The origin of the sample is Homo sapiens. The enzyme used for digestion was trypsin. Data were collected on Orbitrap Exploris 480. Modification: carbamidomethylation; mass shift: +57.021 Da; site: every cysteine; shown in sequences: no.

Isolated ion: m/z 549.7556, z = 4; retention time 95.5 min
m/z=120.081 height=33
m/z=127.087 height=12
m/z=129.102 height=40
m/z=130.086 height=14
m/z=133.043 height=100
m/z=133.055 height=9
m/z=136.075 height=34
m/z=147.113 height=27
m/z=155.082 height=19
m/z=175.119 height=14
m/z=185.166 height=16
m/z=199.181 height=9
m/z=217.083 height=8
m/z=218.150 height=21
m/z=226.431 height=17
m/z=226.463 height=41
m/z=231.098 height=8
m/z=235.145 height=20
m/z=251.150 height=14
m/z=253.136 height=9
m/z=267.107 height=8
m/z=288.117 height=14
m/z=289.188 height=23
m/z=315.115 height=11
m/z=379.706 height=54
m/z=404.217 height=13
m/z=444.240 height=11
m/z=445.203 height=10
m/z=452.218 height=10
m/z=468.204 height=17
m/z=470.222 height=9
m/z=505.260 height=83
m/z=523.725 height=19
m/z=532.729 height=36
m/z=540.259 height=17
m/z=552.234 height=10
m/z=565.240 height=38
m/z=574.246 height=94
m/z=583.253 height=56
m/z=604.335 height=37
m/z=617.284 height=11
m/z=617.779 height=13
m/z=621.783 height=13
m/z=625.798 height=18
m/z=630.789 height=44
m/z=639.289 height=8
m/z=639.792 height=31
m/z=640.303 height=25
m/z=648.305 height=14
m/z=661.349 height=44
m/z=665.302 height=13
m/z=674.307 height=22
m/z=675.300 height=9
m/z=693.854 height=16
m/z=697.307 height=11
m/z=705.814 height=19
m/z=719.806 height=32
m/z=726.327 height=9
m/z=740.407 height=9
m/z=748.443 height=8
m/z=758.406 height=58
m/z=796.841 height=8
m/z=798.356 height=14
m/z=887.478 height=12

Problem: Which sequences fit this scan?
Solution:
1. ETLHDAMHETLCPGVTDAAK (prob. 0.99)

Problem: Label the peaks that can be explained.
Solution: {"147.113": "y1", "218.150": "y2", "289.188": "y3", "404.217": "y4", "505.260": "y5", "253.136": "y5(2+)", "604.335": "y6", "661.349": "y7", "758.406": "y8", "379.706": "y8(2+)", "231.098": "b2", "798.356": "b7", "468.204": "b8(2+)", "532.729": "b9(2+)", "583.253": "b10(2+)", "639.792": "b11(2+)", "719.806": "b12(2+)", "796.841": "b14(2+)", "129.102": "y1-H2O", "130.086": "y1-NH3", "740.407": "y8-H2O", "523.725": "b9-H2O(2+)", "574.246": "b10-H2O(2+)", "630.789": "b11-H2O(2+)", "127.087": "int PG-CO", "155.082": "int PG", "217.083": "int TD", "251.150": "int LH", "267.107": "int HE", "315.115": "int CPG", "470.222": "int PGVTD", "133.043": "immonium C(cam)"}

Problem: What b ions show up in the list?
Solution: b2, b7, b8, b9, b10, b11, b12 and b14.

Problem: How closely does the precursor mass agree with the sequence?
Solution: Computed m/z 549.7570, giving -2.5 ppm error.